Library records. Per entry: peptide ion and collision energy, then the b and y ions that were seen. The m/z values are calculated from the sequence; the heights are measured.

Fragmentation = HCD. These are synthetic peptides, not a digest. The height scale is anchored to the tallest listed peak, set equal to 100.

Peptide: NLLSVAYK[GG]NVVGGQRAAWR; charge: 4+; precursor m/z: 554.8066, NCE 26
175.119,"4" y1
228.134,"36" b2
334.186,"3" y9^3
341.218,"26" b3
394.220,"2" y6^2
428.250,"9" b4
451.241,"32" y8^2
485.936,"9" y12^3
500.775,"57" y9^2
502.282,"4" b8^2
540.290,"22" y13^3
550.310,"17" y10^2
559.304,"2" b9^2
563.969,"39" y14^3
596.992,"36" y15^3
607.331,"49" y11^2
608.838,"2" b10^2
626.003,"63" y16^3
658.372,"11" b11^2
659.374,"5" y5
663.697,"100" y17^3
701.392,"4" y18^3
728.400,"26" y12^2
809.932,"27" y13^2
845.450,"52" y14^2
894.984,"9" y15^2
938.500,"9" y16^2

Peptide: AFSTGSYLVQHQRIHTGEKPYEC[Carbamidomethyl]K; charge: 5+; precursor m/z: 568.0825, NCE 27
147.113,"6" y1
219.113,"36" b2
306.145,"5" b3
307.143,"15" y2
348.655,"10" y5^2
436.186,"2" y3
549.275,"7" y13^3
556.258,"6" y9^2
594.962,"5" y14^3
599.249,"1" y4
624.788,"5" y10^2
628.655,"2" b17^3
637.648,"12" y15^3
670.671,"20" y16^3
671.669,"6" b18^3
681.330,"1" y11^2
696.302,"14" y5
708.365,"22" y17^3
738.373,"2" b13^2
759.380,"3" y12^2
762.720,"21" y18^3
791.730,"16" y19^3
810.738,"100" y20^3
823.409,"2" y13^2
824.397,"1" y6
844.420,"12" y21^3
873.431,"2" y22^3
891.939,"3" y14^2
955.968,"2" y15^2
1005.502,"3" y16^2
1007.000,"1" b18^2

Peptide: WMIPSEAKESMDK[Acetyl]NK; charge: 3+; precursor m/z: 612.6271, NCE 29
147.113,"3" y1
261.156,"2" y2
318.127,"25" b2
431.211,"2" b3
431.261,"5" y3
511.253,"3" y8^2
546.288,"3" y4
546.771,"5" y9^2
611.293,"2" y10^2
645.797,"2" b11^2
654.809,"8" y11^2
677.329,"2" y5
703.335,"100" y12^2
759.877,"43" y13^2
764.361,"9" y6
825.397,"11" y14^2
893.403,"10" y7
1021.498,"4" y8
1092.535,"4" y9
1221.578,"1" y10
1308.610,"3" y11
1405.663,"3" y12

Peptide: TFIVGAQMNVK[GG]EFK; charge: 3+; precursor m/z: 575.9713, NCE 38
147.113,"36" y1
249.123,"100" b2
294.181,"36" y2
362.207,"18" b3
423.224,"19" y3
461.276,"11" b4
665.362,"61" y4
764.430,"27" y5
878.473,"41" y6
1009.514,"47" y7
1137.572,"6" y8
1208.609,"4" y9
1265.631,"23" y10

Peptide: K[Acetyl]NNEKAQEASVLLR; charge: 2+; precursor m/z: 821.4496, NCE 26
175.119,"15" y1
285.156,"23" b2
399.199,"13" b3
401.287,"14" y3
528.241,"55" b4
557.833,"9" y10^2
658.425,"32" y6
679.375,"44" y12^2
727.373,"14" b6
736.397,"14" y13^2
787.467,"32" y7
855.432,"26" b7
915.526,"46" y8
984.474,"8" b8
986.563,"100" y9
1114.658,"69" y10
1243.700,"23" y11
1357.743,"29" y12
1467.780,"9" b13

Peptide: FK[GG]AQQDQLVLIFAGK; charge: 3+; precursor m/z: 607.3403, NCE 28
147.113,"2" y1
204.134,"8" y2
275.171,"14" y3
295.158,"6" b4^2
324.708,"2" y6^2
359.188,"4" b5^2
374.242,"9" y7^2
390.214,"15" b2
416.701,"23" b6^2
422.240,"37" y4
461.251,"8" b3
480.730,"33" b7^2
535.324,"43" y5
537.272,"26" b8^2
586.807,"8" b9^2
589.309,"16" b4
643.349,"4" b10^2
648.408,"95" y6
717.368,"13" b5
747.476,"100" y7
832.395,"14" b6
860.560,"47" y8
960.453,"33" b7
988.619,"10" y9
1073.537,"14" b8
1103.646,"5" y10
1172.606,"3" b9

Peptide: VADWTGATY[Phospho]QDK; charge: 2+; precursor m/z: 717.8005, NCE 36
147.113,"9" y1
171.113,"33" b2
262.140,"12" y2
286.140,"54" b3
390.198,"17" y3
403.160,"5" y6^2
472.219,"4" b4
573.267,"3" b5
633.228,"30" y4
734.276,"43" y5
805.313,"28" y6
862.334,"100" y7
963.382,"76" y8
1149.461,"9" y9
1264.488,"10" y10
1335.525,"4" y11

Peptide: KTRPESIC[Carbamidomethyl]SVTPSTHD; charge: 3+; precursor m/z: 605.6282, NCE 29
134.045,"10" y1
271.104,"26" y2
278.622,"16" y5^2
329.146,"16" y6^2
350.193,"8" b6^2
372.151,"13" y3
386.251,"5" b3
406.735,"18" b7^2
459.183,"8" y4
486.750,"31" b8^2
502.211,"10" y9^2
530.266,"32" b9^2
556.236,"100" y5
579.800,"21" b10^2
612.346,"6" b5
630.324,"24" b11^2
657.284,"66" y6
678.851,"3" b12^2
699.378,"8" b6
722.367,"6" b13^2
756.352,"16" y7
772.891,"6" b14^2
793.367,"5" y14^2
812.462,"21" b7
843.384,"37" y8
843.891,"16" y15^2
1003.415,"13" y9
1059.525,"5" b9
1158.594,"5" b10

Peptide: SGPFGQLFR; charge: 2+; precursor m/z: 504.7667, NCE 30
145.061,"6" b2
175.119,"11" y1
242.114,"15" b3
322.187,"11" y2
384.214,"1" y6^2
432.740,"100" y7^2
435.271,"12" y3
461.251,"10" y8^2
563.330,"13" y4
620.352,"96" y5
767.420,"64" y6
864.473,"14" y7

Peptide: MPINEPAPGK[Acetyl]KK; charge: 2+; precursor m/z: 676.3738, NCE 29
147.113,"7" y1
229.101,"13" b2
275.208,"9" y2
342.185,"30" b3
384.242,"2" y7^2
456.228,"11" b4
502.335,"3" y4
505.785,"8" y9^2
562.327,"9" y10^2
585.270,"35" b5
599.388,"41" y5
610.854,"84" y11^2
670.425,"5" y6
753.360,"9" b7
767.477,"100" y7
896.520,"15" y8
1010.563,"48" y9
1077.540,"6" b10
1123.647,"19" y10
1220.700,"5" y11

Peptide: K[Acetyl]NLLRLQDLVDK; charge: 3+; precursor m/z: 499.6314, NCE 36
147.113,"66" y1
262.140,"100" y2
285.156,"46" b2
334.216,"3" b5^2
361.208,"16" y3
398.240,"14" b3
474.292,"25" y4
493.785,"5" y8^2
512.301,"12" b8^2
550.327,"28" y9^2
589.319,"9" y5
606.869,"34" y10^2
663.891,"40" y11^2
1023.595,"19" b8
1136.679,"3" b9

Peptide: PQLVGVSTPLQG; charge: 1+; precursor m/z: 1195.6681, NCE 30
204.098,"14" y2
226.119,"54" b2
317.182,"2" y3
339.203,"100" b3
414.235,"54" y4
438.271,"43" b4
495.293,"41" b5
515.282,"12" y5
594.361,"44" b6
602.314,"3" y6
681.393,"13" b7
758.404,"6" y8
782.441,"19" b8
992.578,"4" b10

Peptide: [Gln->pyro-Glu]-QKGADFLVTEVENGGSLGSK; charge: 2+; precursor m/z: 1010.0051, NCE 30
147.113,"22" y1
234.145,"9" y2
240.134,"17" b2
291.166,"17" y3
368.193,"13" b4
404.250,"12" y4
483.220,"47" b5
491.282,"7" y5
548.304,"11" y6
605.325,"15" y7
630.288,"19" b6
719.368,"28" y8
743.372,"27" b7
842.441,"23" b8
848.411,"29" y9
943.488,"8" b9
947.479,"29" y10
1072.531,"11" b10
1076.522,"39" y11
1177.570,"100" y12
1276.638,"56" y13
1389.722,"24" y14
1536.790,"18" y15